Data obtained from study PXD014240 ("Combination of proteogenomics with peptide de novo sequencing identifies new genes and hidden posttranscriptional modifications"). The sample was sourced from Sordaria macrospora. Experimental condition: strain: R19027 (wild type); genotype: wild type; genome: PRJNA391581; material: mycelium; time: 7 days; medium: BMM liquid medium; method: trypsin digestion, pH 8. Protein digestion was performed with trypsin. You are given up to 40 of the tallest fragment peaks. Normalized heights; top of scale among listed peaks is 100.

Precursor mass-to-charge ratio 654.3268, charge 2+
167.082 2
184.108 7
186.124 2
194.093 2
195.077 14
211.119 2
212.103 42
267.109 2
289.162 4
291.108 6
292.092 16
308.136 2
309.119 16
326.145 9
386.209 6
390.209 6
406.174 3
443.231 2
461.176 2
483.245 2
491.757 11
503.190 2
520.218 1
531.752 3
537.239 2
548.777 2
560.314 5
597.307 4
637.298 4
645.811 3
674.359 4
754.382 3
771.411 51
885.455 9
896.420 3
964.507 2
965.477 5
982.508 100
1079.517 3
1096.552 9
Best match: NPNPNPNGLTGGR
Estimated probability: 99%
Other contenders: none found
Mods: none | Formula: C53H86N20O19 | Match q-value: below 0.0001 | Protein's organism: Sordaria macrospora | Precursor neutral mass: 1306.639 Da | Residues whose order the peaks leave open: G8-L9, G11-R13
Matched peaks:
- y10, 982.508
- y8, 771.411
- b2, 212.103
- b3-NH3, 309.119
- b2-NH3, 195.077
- y10++, 491.757
- b3, 326.145
- y11, 1096.552
- y9, 885.455
- a2, 184.108
- y4, 390.209
- y8++, 386.209
- y6, 560.314
- y10-NH3, 965.477
- y7, 674.359
- y12++, 597.307
- y3, 289.162
- b4-NH3, 406.174
- y8-NH3, 754.382
- y11-NH3, 1079.517
- precursor-NH3++, 645.811
- y11++, 548.777
- b3-H2O, 308.136
- b2-H2O, 194.093
- y10-NH3++, 483.245
- b5, 537.239
- y9++, 443.231
- b5-NH3, 520.218